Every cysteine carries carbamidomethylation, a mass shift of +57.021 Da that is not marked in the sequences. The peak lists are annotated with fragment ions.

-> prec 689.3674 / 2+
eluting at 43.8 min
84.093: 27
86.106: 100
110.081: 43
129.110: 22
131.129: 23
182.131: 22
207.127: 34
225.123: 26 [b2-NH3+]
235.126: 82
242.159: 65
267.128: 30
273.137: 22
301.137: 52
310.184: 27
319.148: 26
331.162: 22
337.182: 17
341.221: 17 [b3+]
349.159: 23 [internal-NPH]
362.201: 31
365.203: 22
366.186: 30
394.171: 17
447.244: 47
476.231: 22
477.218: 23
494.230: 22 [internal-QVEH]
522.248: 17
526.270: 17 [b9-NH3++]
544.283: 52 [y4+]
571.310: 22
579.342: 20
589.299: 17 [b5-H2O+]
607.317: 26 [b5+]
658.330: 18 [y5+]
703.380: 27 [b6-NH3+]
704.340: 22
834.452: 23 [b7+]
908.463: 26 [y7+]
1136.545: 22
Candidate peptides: {"IQVEHLNPHYK": "confident, 99%"}
Mods: none
Formula: C63H96N18O17
Monoisotopic mass: 1376.7201 Da
Error: +0.1 ppm
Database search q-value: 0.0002
Species: Helicobacter pylori
Observed mass: 1376.720 Da

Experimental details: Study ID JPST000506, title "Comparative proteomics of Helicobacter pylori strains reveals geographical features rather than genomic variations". Conditions of this sample: organism: Helicobacter pylori. Protease: trypsin.